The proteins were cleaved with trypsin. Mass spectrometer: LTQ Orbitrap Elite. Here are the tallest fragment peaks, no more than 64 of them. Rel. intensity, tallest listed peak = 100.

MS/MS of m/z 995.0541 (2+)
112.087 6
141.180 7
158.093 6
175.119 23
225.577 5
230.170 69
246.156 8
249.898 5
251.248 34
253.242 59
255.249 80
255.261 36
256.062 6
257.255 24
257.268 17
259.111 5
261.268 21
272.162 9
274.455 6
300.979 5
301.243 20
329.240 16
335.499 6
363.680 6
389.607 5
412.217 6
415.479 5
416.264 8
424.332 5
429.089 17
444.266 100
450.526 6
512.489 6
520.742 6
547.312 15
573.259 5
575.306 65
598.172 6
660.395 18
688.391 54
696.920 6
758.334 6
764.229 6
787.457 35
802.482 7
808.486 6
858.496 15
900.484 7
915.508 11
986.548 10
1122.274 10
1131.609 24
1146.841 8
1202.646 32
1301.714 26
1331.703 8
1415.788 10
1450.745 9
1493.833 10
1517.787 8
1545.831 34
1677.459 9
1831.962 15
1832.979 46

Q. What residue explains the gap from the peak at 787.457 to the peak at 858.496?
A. The gap equals 71.039 and corresponds to alanine (A), which has a residue mass of 71.037.

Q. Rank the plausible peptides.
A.
#1 [+229.1629]-VDMLVAGAGTGGTITGIAR - near certain, 99%

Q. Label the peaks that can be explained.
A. Imm-R-NH3 at 112.087, y1-NH3 at 158.093, y1 at 175.119, intact tag at 230.170, y2 at 246.156, int. GTI at 272.162, a1 at 301.243, b1 at 329.240, y4 at 416.264, b2 at 444.266, a3 at 547.312, b3 at 575.306, a4 at 660.395, b4 at 688.391, b5 at 787.457, b6 at 858.496, b7 at 915.508, b8 at 986.548, y13 at 1131.609, y14 at 1202.646, y15 at 1301.714, y17 at 1545.831

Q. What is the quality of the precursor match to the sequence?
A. Calculated m/z 995.0537 implies an error of +0.5 ppm.

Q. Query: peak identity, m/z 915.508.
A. The annotation at m/z 915.508 is b7, which stands for the first 7 residues (VDMLVAG), charge 1+.

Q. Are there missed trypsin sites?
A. Count: 0.